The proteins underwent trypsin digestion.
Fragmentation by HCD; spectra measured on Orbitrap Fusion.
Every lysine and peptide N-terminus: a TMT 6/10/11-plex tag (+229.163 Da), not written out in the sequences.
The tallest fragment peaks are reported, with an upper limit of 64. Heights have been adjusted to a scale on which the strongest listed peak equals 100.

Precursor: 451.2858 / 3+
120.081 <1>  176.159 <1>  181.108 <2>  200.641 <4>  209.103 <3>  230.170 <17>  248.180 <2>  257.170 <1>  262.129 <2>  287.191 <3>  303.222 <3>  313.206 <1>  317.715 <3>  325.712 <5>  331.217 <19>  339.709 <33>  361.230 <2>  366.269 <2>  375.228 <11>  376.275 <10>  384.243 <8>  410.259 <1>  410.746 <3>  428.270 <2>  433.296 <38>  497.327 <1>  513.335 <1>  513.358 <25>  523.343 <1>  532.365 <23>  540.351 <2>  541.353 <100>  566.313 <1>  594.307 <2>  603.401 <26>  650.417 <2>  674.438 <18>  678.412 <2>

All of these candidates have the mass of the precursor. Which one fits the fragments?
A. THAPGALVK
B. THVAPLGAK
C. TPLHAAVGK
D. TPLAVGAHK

Candidate C: TPLHAAVGK.

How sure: confident
Peak labels:
* 181.108 = internal-HA-CO
* 209.103 = internal-HA
* 230.170 = cleaved tag
* 303.222 = a1
* 331.217 = b1
* 339.709 = b4++
* 375.228 = b5++
* 376.275 = y1
* 410.259 = b2-H2O
* 410.746 = b6++
* 428.270 = b2
* 433.296 = y2
* 513.358 = a3
* 523.343 = b3-H2O
* 532.365 = y3
* 541.353 = b3
* 603.401 = y4
* 650.417 = a4
* 674.438 = y5
* 678.412 = b4